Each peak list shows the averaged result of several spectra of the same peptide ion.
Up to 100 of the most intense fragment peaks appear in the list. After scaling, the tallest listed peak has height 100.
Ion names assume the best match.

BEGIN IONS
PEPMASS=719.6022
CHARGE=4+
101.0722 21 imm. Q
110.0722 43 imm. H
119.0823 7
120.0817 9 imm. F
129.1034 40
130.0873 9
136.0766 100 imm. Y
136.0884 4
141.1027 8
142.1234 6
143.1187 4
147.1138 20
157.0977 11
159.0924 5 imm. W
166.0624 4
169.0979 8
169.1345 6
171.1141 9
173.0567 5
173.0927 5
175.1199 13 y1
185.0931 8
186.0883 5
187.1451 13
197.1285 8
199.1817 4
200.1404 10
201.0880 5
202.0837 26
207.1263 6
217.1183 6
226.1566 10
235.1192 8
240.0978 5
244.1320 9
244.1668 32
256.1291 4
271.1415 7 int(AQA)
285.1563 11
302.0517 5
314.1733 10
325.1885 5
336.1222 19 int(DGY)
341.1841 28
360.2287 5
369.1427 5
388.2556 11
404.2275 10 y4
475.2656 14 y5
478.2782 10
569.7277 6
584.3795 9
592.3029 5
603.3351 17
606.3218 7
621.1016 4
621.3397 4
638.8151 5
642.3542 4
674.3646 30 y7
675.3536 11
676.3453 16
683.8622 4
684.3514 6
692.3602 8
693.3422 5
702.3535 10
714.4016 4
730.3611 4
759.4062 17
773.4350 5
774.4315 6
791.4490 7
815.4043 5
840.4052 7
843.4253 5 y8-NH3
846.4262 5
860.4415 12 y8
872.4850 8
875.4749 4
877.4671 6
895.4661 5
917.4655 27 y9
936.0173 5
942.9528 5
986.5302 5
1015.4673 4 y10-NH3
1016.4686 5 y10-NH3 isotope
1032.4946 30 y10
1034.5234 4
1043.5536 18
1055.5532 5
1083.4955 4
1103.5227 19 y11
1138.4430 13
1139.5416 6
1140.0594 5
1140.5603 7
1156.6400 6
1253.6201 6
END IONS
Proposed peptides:
1. VKHADNTLTFGPRDGYADGWAQAGTAR (confidence 90%)
Modified residues: none
Monoisotopic mass: 2874.3798 Da
Share of listed intensity explained: 35%
Backbone bonds with an ion: 8 of 26
Protein match: Large ribosomal subunit protein uL6 (rplF, P0AG55)
Organism: Escherichia coli

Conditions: Sample: Escherichia coli. Fragmentation method: HCD.